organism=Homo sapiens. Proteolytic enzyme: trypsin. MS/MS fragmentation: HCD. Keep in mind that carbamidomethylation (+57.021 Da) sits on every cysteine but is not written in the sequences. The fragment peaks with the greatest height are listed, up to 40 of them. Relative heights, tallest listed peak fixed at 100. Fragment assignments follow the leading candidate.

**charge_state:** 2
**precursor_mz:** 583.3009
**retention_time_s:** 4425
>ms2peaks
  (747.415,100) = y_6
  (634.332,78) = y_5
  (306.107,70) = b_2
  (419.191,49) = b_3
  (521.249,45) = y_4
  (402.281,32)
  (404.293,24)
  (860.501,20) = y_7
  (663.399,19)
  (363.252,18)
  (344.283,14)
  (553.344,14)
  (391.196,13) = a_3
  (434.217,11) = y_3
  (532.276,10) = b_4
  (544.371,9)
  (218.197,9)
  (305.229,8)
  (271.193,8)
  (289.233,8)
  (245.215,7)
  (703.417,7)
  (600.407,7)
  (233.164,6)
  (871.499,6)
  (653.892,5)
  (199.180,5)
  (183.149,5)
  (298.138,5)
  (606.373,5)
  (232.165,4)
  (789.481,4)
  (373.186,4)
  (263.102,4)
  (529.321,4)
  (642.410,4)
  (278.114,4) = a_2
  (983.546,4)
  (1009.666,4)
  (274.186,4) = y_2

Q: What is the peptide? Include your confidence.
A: [+43.0058]-DFIILSCVR
Estimated probability: 0.90
Not ruled out: none

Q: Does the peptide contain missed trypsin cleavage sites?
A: None were missed.

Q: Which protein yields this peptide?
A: Regulator of nonsense transcripts 1 (UPF1, Q92900), residues 846 to 854.